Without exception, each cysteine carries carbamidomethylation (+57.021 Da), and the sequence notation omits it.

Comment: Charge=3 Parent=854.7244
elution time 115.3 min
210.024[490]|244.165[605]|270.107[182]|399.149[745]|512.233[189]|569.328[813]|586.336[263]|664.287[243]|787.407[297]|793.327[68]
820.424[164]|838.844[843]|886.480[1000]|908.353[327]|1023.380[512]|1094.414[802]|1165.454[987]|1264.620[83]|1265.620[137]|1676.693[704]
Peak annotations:
664.287 → y6
793.327 → y7 +E
908.353 → y8 +D
1023.380 → y9 +D
1094.414 → y10 +A
1165.454 → y11 +A
1676.693 → y16
838.844 → y16^2+
787.407 → b7
886.480 → b8 +V
270.107 → internal PGD
399.149 → internal PGDE
512.233 → internal PGDEI
Hits:
  CKATVNLVPGDEIAADDEGESESR - strong
PTMs: only the fixed ones
Elemental formula: C103H168N30O44S
Bonds covered: 8 of 23
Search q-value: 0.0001
Protein: DNA topoisomerase 1 (topA, Q88KZ9)
Neutral mass: 2561.151 Da
Residues the ladder does not order: C1-L7, P9-I13, G19-R24

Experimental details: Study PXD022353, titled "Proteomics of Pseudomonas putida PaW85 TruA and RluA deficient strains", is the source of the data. This one is from Pseudomonas putida KT2440. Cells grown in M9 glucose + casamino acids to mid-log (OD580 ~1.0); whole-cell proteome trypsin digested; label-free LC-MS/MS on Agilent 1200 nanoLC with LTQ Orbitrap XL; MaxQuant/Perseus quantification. Recorded for this sample: strain: PaW85 (KT2440 isogenic); material: whole cells; genotype: wild type; medium: M9 glucose + casamino acids; time: mid-log phase. Digestion protease: trypsin. Spectrometer: LTQ Orbitrap XL.